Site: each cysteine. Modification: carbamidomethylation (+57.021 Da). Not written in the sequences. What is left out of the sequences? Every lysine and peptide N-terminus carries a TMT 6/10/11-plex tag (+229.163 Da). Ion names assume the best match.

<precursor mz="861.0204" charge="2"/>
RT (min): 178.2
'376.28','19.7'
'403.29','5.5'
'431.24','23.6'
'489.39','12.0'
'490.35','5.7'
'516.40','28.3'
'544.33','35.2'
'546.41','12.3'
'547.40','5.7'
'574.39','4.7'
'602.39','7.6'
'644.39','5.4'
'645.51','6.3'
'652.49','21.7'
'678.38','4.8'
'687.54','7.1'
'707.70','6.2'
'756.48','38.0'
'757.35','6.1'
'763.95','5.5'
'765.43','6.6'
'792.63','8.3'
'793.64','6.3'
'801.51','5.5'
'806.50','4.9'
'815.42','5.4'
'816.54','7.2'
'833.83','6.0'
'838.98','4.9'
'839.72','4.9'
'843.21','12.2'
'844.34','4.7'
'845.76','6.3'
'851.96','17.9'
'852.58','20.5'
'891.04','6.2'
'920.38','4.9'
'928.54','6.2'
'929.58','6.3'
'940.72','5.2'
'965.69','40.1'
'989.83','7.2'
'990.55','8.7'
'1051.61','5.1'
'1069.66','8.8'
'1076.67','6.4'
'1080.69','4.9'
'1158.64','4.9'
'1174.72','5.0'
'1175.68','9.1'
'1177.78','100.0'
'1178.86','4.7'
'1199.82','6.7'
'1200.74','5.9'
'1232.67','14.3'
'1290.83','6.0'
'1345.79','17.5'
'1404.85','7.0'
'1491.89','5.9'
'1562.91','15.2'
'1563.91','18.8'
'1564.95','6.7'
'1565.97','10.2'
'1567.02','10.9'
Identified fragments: {"y1": 376.28, "a2": 403.29, "b2": 431.24, "y2": 489.39, "a3": 516.40, "b3": 544.33, "y3": 652.49, "b5": 756.48, "b5 M+1": 757.35, "y4": 765.43, "precursor-H2O(2+)": 851.96, "y5": 852.58, "a7": 928.54, "y6": 965.69, "b8-H2O": 1051.61, "b8": 1069.66, "y7": 1080.69, "y8": 1177.78, "y8 M+1": 1178.86, "b9": 1232.67, "y9": 1290.83, "b10": 1345.79, "y10": 1404.85}
Likeliest peptide: SNIPDLSIYLK (secure)
Matched intensity: 61%; Bonds covered: 10 of 10; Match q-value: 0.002; Residues whose order the peaks leave open: none

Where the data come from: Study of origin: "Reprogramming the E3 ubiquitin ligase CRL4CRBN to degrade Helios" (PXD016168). The sample material stems from Homo sapiens. Sample conditions: run type: fraction series; strain: Jurkat; material: cells; health: T-cell acute lymphoblastic leukemia cell line; time: 4 hours; tmt channels: vehicle (DMSO) x3, ALV1 1 µM, ALV2 1 µM; fraction: 10. Protease: trypsin. MS/MS on Orbitrap Fusion Lumos, fragmentation by CID. MS2 resolution: low (0.5 m/z tolerance).